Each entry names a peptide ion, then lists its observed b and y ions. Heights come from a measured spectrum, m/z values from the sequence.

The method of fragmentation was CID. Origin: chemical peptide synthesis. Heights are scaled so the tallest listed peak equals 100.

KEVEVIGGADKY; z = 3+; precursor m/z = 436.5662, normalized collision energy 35
182.081	13	y1
248.624	3	y4(2+)
277.134	15	y5(2+)
293.166	2	b5(2+)
305.645	100	y6(2+)
310.176	1	y2
349.708	45	b6(2+)
357.213	2	b3
362.187	33	y7(2+)
378.219	36	b7(2+)
406.729	9	b8(2+)
411.721	2	y8(2+)
425.203	20	y3
442.248	5	b9(2+)
476.243	1	y9(2+)
486.256	3	b4
496.240	16	y4
499.761	3	b10(2+)
553.262	64	y5
563.809	53	b11(2+)
585.324	82	b5
610.283	99	y6
698.408	48	b6
723.367	2	y7
755.430	8	b7
812.451	1	b8

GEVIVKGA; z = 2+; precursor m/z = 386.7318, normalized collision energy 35
147.076	18	y2
187.071	54	b2
187.624	3	y4(2+)
275.171	12	y3
286.140	61	b3
293.700	38	y6(2+)
313.697	6	b6(2+)
342.208	6	b7(2+)
358.221	1	y7(2+)
374.240	53	y4
399.224	23	b4
487.324	95	y5
498.292	23	b5
586.392	100	y6
626.387	33	b6
683.409	4	b7

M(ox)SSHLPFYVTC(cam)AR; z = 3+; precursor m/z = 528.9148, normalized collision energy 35
235.075	3	b2
246.156	6	y2
254.121	7	y4(2+)
303.655	14	y5(2+)
385.187	15	y6(2+)
406.187	33	y3
408.689	14	b7(2+)
458.721	6	y7(2+)
490.221	61	b8(2+)
507.234	100	y4
539.755	38	b9(2+)
563.789	2	y9(2+)
572.250	6	b5
590.279	23	b10(2+)
606.303	48	y5
670.294	3	b11(2+)
705.813	2	b12(2+)
719.351	2	y12(2+)
769.366	12	y6
816.371	22	b7
916.435	1	y7
979.434	25	b8
1078.503	4	b9

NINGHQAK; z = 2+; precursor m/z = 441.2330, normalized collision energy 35
147.113	3	y1
218.150	4	y2
228.134	17	b2
327.670	17	y6(2+)
332.662	1	b6(2+)
342.177	4	b3
346.208	5	y3
368.180	1	b7(2+)
384.212	24	y7(2+)
399.199	3	b4
483.267	5	y4
536.258	5	b5
540.289	19	y5
654.332	100	y6
664.316	5	b6
735.353	6	b7
767.416	1	y7

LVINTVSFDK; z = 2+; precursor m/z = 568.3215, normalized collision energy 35
213.160	22	b2
262.140	5	y2
326.244	5	b3
409.208	11	y3
440.287	3	b4
462.245	23	y8(2+)
496.240	13	y4
511.779	2	y9(2+)
541.334	5	b5
595.309	9	y5
640.403	4	b6
696.356	9	y6
727.435	4	b7
810.399	30	y7
874.503	3	b8
923.483	100	y8
989.530	3	b9
1022.552	3	y9

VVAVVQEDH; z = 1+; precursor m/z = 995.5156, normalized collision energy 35
369.250	42	b4
400.146	14	y3
468.318	31	b5
528.205	38	y4
596.377	27	b6
627.273	96	y5
725.419	42	b7
726.342	55	y6
797.379	94	y7
840.446	100	b8
896.447	7	y8

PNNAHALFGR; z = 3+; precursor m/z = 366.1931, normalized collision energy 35
175.119	6	y1
212.103	10	b2
232.140	10	y2
246.650	3	y4(2+)
267.625	100	b5(2+)
282.169	4	y5(2+)
303.143	40	b6(2+)
326.146	5	b3
350.698	29	y6(2+)
359.685	2	b7(2+)
379.209	70	y3
386.217	11	y7(2+)
397.183	17	b4
433.219	2	b8(2+)
443.238	44	y8(2+)
461.730	2	b9(2+)
492.293	77	y4
500.260	78	y9(2+)
534.242	16	b5
563.330	55	y5
605.279	7	b6
700.389	6	y6
771.426	1	y7

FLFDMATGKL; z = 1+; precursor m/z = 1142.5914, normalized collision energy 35
408.228	4	b3
418.266	27	y4
489.303	35	y5
523.255	23	b4
620.344	77	y6
654.296	21	b5
725.333	38	b6
735.371	29	y7
826.380	49	b7
882.439	43	y8
883.402	57	b8
995.523	8	y9
1011.497	100	b9

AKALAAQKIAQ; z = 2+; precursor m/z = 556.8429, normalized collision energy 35
200.139	25	b2
218.114	23	y2
228.152	8	b5(2+)
271.176	8	b3
294.179	4	y5(2+)
327.700	6	b7(2+)
365.216	4	y7(2+)
384.261	83	b4
421.758	2	y8(2+)
448.290	8	b9(2+)
455.298	35	b5
457.277	8	y9(2+)
459.293	29	y4
483.808	50	b10(2+)
521.324	35	y10(2+)
526.335	58	b6
587.351	23	y5
654.393	23	b7
658.388	75	y6
729.425	98	y7
782.488	12	b8
842.509	50	y8
895.572	60	b9
913.547	100	y9
966.609	79	b10

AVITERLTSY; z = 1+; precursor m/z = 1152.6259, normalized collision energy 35
370.161	15	y3
483.245	27	y4
514.287	8	b5
639.346	100	y5
670.388	77	b6
768.389	19	y6
783.472	8	b7
869.436	12	y7
884.520	19	b8
971.552	88	b9
982.520	8	y8

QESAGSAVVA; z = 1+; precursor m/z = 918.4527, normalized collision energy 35
258.108	1	b2
345.140	3	b3
416.178	2	b4
473.199	14	b5
503.282	7	y6
560.231	4	b6
574.320	5	y7
631.268	13	b7
661.352	9	y8
730.337	70	b8
829.405	100	b9

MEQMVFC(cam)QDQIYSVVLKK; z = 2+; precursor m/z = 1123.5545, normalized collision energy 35
388.292	11	y3
389.149	21	b3
487.360	29	y4
520.189	17	b4
586.429	8	y5
619.258	25	b5
660.880	3	y11(2+)
673.461	25	y6
740.895	3	y12(2+)
766.326	17	b6
814.429	14	y13(2+)
836.524	38	y7
863.963	17	y14(2+)
926.357	10	b7
929.484	25	y15(2+)
949.608	18	y8
993.513	38	y16(2+)
1050.502	4	b17(2+)
1054.416	8	b8
1058.034	1	y17(2+)
1077.667	61	y9
1169.442	18	b9
1192.694	39	y10
1297.501	6	b10
1320.752	32	y11
1410.585	15	b11
1480.783	68	y12
1573.648	6	b12
1627.851	100	y13
1660.680	3	b13
1726.920	17	y14
1759.749	3	b14
1857.960	4	y15
1858.817	11	b15
1971.901	1	b16

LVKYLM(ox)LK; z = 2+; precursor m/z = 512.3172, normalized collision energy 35
213.160	7	b2
260.197	2	y2
341.255	2	b3
406.241	100	y6(2+)
455.775	25	y7(2+)
504.318	14	b4
520.316	12	y4
617.402	3	b5
683.380	53	y5
764.438	2	b6
811.475	47	y6
877.522	3	b7
910.543	2	y7